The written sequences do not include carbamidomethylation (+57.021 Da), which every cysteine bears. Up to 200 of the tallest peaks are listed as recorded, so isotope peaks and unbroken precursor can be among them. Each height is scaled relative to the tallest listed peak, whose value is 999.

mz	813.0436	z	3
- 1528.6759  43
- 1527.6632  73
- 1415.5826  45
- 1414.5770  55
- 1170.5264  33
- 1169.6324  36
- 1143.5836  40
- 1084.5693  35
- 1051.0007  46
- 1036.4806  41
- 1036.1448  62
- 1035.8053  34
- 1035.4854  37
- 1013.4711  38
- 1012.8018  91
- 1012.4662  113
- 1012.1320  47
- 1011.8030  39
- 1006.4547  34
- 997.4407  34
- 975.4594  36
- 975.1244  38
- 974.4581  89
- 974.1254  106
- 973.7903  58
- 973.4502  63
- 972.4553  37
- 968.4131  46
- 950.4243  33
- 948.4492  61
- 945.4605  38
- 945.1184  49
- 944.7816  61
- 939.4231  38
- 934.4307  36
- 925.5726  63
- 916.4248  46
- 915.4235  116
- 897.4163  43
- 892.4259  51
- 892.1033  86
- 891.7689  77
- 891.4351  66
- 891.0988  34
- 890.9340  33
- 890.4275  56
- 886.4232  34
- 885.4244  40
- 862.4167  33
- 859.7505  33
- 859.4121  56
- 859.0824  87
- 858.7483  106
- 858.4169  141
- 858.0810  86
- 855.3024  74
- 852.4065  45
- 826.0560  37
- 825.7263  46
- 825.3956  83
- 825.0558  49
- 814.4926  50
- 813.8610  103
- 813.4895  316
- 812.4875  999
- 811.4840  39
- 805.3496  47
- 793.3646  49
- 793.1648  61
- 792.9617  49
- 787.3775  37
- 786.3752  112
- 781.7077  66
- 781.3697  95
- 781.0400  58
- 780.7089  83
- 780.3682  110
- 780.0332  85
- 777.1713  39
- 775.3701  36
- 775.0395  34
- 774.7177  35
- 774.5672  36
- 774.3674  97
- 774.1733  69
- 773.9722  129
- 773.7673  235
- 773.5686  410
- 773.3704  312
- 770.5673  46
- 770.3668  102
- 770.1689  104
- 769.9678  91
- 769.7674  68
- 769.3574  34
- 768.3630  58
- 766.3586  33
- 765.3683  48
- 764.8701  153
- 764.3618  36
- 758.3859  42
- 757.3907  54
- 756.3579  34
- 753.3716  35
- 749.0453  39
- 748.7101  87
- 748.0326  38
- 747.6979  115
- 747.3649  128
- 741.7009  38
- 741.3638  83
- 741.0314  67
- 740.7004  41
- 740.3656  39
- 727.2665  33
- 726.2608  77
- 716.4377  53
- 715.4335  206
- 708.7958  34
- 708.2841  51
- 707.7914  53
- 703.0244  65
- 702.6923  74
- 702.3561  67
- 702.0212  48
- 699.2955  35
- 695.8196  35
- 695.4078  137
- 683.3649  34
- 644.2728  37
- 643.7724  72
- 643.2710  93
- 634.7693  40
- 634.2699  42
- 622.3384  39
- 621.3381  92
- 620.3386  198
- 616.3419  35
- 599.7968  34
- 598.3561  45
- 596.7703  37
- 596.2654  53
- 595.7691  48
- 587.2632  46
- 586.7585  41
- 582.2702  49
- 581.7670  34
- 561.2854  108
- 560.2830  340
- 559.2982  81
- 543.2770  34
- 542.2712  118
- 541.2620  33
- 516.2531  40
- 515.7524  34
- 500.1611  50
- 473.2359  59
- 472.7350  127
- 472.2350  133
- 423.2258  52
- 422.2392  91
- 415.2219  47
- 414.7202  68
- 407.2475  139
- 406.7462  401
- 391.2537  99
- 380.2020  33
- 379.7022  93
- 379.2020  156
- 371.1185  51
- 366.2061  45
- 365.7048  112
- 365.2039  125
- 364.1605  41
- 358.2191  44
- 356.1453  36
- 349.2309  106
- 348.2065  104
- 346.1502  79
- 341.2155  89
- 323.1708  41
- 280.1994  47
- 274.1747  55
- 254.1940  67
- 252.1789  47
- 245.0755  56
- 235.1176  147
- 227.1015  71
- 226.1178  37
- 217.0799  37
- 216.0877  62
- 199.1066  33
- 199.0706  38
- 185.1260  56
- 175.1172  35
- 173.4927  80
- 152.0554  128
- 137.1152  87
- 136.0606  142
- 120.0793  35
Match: HPEPVPEEGS(ph)EDELPPQVHK(+8)V
ID confidence: almost certain
Other possibilities: none close
Formula: C97[13C]6H158N25[15N]2O39P
Monoisotopic mass: 2436.1090 Da
Mass error: -0.0 ppm
Intensity explained: 24%
Neutral mass: 2436.109 Da
Order taken from the database: H1-P2, P4-V5, P6-E7, G9-E11, D12-E13, P16-V18, K20-V21
Peaks accounted for: 254.19 [y2] | 391.25 [y3] | 715.43 [y6] | 358.22 [y6++] | 406.75 [y7++] | 925.57 [y8] | 1169.63 [y10] | 939.42 [y16++] | 235.12 [b2] | 364.16 [b3] | 560.28 [b5] | 786.38 [b7] | 915.42 [b8] | 890.43 [y16-H3PO4++] | 346.15 [b3-H2O] | 542.27 [b5-H2O] | 768.36 [b7-H2O] | 897.42 [b8-H2O] | 643.27 [b12-H3PO4++] | 1414.58 [b13-H3PO4] | 707.79 [b13-H3PO4++] | 1527.66 [b14-H3PO4] | 758.39 [a7] | 323.17 [int PPQ] | 356.15 [int PEE] | 422.24 [int PPQV] | 423.23 [int PEPV] | 559.30 [int PPQVH] | 598.36 [int PQVHK(+8)] | 695.41 [int PPQVHK(+8)] | 407.25 [y7++ isotope] | 543.28 [b5-H2O isotope] | 561.29 [b5 isotope] | 643.77 [b12-H3PO4++ isotope] | 644.27 [b12-H3PO4++ 2nd isotope] | 708.28 [b13-H3PO4++ isotope] | 708.80 [b13-H3PO4++ 2nd isotope] | 716.44 [y6 isotope] | 769.36 [b7-H2O isotope] | 787.38 [b7 isotope] | 890.93 [y16-H3PO4++ isotope] | 891.44 [y16-H3PO4++ 2nd isotope] | 916.42 [b8 isotope] | 1415.58 [b13-H3PO4 isotope] | 1528.68 [b14-H3PO4 isotope]

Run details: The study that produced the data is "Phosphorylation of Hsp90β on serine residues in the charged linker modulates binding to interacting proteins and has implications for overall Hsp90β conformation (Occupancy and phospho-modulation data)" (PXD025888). The sample was obtained from Homo sapiens. Acquisition instrument: Orbitrap Fusion.